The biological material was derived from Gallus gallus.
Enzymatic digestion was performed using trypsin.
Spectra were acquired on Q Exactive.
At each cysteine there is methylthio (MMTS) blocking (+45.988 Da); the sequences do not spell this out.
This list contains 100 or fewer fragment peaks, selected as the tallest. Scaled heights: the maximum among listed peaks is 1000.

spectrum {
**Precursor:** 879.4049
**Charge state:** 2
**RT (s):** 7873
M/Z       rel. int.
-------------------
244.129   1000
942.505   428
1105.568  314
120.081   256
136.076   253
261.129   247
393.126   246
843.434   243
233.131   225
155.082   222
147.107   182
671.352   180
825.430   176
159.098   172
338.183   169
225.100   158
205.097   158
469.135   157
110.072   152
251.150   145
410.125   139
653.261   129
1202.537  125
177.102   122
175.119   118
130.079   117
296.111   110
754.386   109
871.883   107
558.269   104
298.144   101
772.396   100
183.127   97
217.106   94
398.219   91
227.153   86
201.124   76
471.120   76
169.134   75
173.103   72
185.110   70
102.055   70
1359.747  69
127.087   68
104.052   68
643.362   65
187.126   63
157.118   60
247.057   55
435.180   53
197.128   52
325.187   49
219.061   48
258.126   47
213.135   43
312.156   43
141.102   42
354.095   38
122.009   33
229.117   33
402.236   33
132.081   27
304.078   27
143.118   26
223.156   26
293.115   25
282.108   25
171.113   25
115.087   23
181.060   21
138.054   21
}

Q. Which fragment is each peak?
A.
- 244.129: y(3) +PGA
- 393.126: y(4) +C
- 225.100: b(2) +SH
- 338.183: b(3) +L
- 558.269: b(5) +YG
- 671.352: b(6) +I
- 772.396: b(7) +T
- 843.434: b(8) +A
- 942.505: b(9) +V
- 1105.568: b(10) +Y
- 754.386: b(7)-H2O
- 825.430: b(8)-H2O
- 127.087: internal PG-CO
- 143.118: internal GI-CO
- 155.082: internal PG
- 171.113: internal GI
- 219.061: internal CP-CO
- 223.156: internal HL-CO
- 247.057: internal CP
- 251.150: internal HL
- 304.078: internal CPG
- 110.072: Imm-H
- 136.076: Imm-Y

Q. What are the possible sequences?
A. SHLYGITAVYPYCPGA, near certain, 99%

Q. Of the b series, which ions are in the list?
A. b2, b3, b5, b6, b7, b8, b9 and b10.

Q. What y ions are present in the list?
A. y3 and y4.

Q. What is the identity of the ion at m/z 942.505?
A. The signal at m/z 942.505 is annotated b(9): the first 9 residues (SHLYGITAV), charge 1+.